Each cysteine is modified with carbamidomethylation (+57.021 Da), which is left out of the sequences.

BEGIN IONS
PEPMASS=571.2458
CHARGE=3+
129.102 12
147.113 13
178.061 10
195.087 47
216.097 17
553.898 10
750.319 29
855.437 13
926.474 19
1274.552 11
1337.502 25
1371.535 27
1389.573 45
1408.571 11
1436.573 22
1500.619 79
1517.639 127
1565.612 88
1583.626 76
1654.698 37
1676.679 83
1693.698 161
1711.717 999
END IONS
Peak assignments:
147.113 y_1+ +K
1274.552 y_11+
1389.573 y_12+ +D
1517.639 y_13+ +Q
1654.698 y_14+ +H
195.087 b_2+ +GH
1337.502 b_12+
1436.573 b_13+ +V
1565.612 b_14+ +E
129.102 y_1-H2O+
1500.619 y_13-NH3+
750.319 y_13-H2O++
1408.571 a_13+
1711.717 p+
What it could be:
- GHQDVEAAQAEYVEK and a calcium ion in place of two protons (+37.947 Da), position not fixed by the fragments - strong
Species: Mus musculus
Observed mass: 1710.716 Da

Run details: Taxon: Mus musculus. Recorded for this sample: material: CD4+ effector T cells; extract: Strep-Tactin affinity purification of PD-1 complexes. Protein cleavage by trypsin. Spectra were acquired on Orbitrap Fusion Lumos. Note that fragments of known charge are reported as if singly charged.